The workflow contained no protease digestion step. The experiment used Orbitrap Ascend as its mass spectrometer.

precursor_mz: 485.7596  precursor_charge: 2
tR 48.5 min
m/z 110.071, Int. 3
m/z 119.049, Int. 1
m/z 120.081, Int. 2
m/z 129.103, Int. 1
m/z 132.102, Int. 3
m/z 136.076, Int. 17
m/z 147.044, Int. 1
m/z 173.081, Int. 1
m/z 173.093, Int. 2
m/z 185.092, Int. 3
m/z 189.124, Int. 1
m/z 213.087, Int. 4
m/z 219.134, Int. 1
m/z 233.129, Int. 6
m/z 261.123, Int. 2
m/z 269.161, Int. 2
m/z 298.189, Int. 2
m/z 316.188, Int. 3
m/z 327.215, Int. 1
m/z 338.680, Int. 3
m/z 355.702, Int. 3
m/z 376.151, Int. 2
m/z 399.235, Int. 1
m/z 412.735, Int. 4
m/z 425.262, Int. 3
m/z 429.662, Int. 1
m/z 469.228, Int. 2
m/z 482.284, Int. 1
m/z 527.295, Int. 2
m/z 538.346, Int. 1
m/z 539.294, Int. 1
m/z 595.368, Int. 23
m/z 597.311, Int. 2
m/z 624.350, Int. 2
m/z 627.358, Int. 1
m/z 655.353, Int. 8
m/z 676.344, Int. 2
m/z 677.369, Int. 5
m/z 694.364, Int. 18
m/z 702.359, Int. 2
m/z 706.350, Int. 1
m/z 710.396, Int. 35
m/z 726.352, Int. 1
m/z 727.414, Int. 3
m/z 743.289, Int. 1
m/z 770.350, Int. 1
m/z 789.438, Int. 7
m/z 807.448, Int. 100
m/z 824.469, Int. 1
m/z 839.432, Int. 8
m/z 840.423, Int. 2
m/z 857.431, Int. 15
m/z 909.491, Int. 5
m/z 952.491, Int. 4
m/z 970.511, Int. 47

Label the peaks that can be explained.
y1 +I at 132.102; y2 +H at 269.161; y3 +R at 425.262; y4 +I at 538.346; y5 +G at 595.368; y5++ at 298.189; y6 +D at 710.396; y6++ at 355.702; y7 +P at 807.448; b2 +YP at 261.123; b3 +D at 376.151; b6 +GIR at 702.359; y7-H2O at 789.438; a2 at 233.129; precursor at 970.511; internal PD-CO at 185.092; internal PD at 213.087; internal GIR at 327.215; internal PDGIR at 539.294; imm. H at 110.071; imm. Y at 136.076

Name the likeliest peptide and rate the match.
1) YPDGIRHI - high, 99%

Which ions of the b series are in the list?
b2, b3 and b6.